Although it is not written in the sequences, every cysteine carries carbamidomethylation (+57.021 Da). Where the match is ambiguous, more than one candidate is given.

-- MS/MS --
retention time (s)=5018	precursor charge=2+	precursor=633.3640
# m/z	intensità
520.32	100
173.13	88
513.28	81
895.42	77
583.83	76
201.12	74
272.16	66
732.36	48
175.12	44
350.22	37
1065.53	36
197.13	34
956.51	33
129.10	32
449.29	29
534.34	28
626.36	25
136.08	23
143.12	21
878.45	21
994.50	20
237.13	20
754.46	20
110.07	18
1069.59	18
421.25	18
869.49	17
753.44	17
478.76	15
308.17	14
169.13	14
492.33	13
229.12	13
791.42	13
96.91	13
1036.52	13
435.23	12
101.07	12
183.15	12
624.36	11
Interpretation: VPLSDKLPGSPR
Confidence: confident
Mods: none
Calculated monoisotopic mass: 1264.7139 Da
Precursor error: -0.4 ppm
Cleavages seen: 8 of 11
Observed mass: 1264.713 Da
Order not shown by the fragments: P8-P11
Matched peaks:
m/z 513.28: y5
m/z 583.83: y11^2
m/z 175.12: y1
m/z 197.13: b2
m/z 956.51: y9
m/z 626.36: y6
m/z 754.46: y7
m/z 1069.59: y10
m/z 869.49: y8
m/z 753.44: b7
m/z 478.76: y9^2
m/z 169.13: a2
m/z 624.36: p-H2O^2
Likely interfering peptide: TVAVYGGQSIDR, 2+, precursor 633.33. Ions: b2 201.12, b3 272.16, y7 732.36, y8 895.42, y9 994.50, y10 1065.53

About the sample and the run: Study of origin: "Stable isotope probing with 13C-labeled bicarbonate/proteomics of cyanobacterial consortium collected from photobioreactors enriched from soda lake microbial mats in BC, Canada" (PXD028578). Sample source (organism): Phormidium sp. OSCR. Sample details: material: cell pellet; treatment: 13C-bicarbonate (2% 13C); setting: stirred photobioreactor, 16:8 h light:dark. enzyme=trypsin. The spectra come from Q Exactive, and fragmentation was by HCD.